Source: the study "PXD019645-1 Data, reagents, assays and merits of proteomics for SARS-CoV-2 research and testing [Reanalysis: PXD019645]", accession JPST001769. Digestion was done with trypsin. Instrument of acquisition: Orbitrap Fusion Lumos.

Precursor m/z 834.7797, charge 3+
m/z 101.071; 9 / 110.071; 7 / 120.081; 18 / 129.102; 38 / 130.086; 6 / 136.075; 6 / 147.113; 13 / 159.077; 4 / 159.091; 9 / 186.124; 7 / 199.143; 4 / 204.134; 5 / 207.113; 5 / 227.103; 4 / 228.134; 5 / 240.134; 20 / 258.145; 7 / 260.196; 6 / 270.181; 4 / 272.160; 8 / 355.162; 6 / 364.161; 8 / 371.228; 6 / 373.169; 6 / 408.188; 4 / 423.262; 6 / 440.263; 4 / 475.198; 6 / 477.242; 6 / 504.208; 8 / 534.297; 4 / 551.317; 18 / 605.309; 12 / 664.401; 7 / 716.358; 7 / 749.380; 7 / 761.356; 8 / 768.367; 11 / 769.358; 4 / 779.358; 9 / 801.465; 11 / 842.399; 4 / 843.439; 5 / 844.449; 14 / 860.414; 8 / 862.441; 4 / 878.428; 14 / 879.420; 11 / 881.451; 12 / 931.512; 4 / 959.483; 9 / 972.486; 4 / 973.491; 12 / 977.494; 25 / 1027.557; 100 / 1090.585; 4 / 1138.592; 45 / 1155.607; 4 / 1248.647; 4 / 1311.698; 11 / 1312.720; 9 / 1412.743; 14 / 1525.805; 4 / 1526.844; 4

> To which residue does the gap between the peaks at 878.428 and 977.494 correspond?
The gap comes to 99.066. The residue that fits is valine (V), residue mass 99.068.

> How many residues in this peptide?
The peptide is 22 residues long.

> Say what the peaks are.
147.113: y1 +K
260.196: y2 +L
423.262: y3 +Y
551.317: y4 +Q
664.401: y5 +I
801.465: y6 +H
1027.557: y8 +PE
1155.607: y9 +Q
1311.698: y11 +GV
1412.743: y12 +T
258.145: b2 +EK
373.169: b3 +D
779.358: b7
878.428: b8 +V
977.494: b9 +V
1090.585: b10 +I
1248.647: b12 +TG
129.102: y1-H2O
130.086: y1-NH3
534.297: y4-NH3
1138.592: y9-NH3
240.134: b2-H2O
355.162: b3-H2O
761.356: b7-H2O
860.414: b8-H2O
959.483: b9-H2O
159.077: internal TG
199.143: internal VV
227.103: internal PE
228.134: internal VQ
270.181: internal AVV
272.160: internal TAV
364.161: internal PEH
371.228: internal TAVV
477.242: internal PEHI
768.367: internal PEHIQY
101.071: Imm-Q
110.071: Imm-H
120.081: Imm-F
136.075: Imm-Y

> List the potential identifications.
EKDSFTAVVITGVQPEHIQYLK, 0.99

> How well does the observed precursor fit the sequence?
The theoretical value, m/z 834.7795, yields a relative error of +0.3 ppm.